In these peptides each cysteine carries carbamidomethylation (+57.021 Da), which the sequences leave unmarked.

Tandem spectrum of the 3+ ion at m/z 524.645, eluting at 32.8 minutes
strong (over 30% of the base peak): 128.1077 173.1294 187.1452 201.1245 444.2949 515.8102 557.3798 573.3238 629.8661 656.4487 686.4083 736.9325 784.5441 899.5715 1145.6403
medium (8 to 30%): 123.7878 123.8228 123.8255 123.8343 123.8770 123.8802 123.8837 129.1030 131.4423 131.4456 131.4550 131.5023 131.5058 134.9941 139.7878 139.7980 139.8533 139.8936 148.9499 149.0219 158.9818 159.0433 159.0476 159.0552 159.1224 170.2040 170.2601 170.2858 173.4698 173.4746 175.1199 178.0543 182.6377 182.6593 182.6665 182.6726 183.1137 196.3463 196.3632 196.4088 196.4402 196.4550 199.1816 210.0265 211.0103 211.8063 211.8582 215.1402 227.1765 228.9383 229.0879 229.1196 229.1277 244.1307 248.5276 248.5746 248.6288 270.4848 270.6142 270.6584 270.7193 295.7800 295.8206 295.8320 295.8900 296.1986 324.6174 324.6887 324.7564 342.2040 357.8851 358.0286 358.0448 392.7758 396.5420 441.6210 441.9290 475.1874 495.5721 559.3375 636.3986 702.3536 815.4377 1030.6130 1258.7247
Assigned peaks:
- 175.1199: y1 +R
- 444.2949: y4 +GLV
- 557.3798: y5 +L
- 656.4487: y6 +V
- 784.5441: y7 +K
- 392.7758: y7++
- 899.5715: y8 +D
- 1030.6130: y9 +M
- 515.8102: y9++
- 1145.6403: y10 +D
- 573.3238: y10++
- 1258.7247: y11 +L
- 629.8661: y11++
- 686.4083: y12++ +I
- 736.9325: y13++ +T
- 201.1245: b2 +VT
- 183.1137: b2-H2O
- 296.1986: b3-H2O
- 173.1294: a2
- 187.1452: int TI-CO
- 199.1816: int IL-CO
- 215.1402: int TI
- 227.1765: int IL
- 229.1196: int LD
- 244.1307: int DK
- 342.2040: int ILD
- 475.1874: int LDMD
Likeliest peptide: VTILDMDKVLGLVR (0.99)
Modifications: none | Theoretical neutral mass: 1570.9116 Da | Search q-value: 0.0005 | Measured neutral mass: 1570.913 Da

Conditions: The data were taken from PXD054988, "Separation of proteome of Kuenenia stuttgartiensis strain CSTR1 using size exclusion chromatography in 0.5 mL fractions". Organism of origin: Candidatus Kuenenia stuttgartensis. Recorded for this sample: run type: fraction series; strain: CSTR1; material: cell extract; extract: size exclusion fraction F17 (0.5 mL); fraction: F17. The peptides come from proteins digested with trypsin. Tandem mass spectra were obtained on Orbitrap Fusion by means of HCD fragmentation.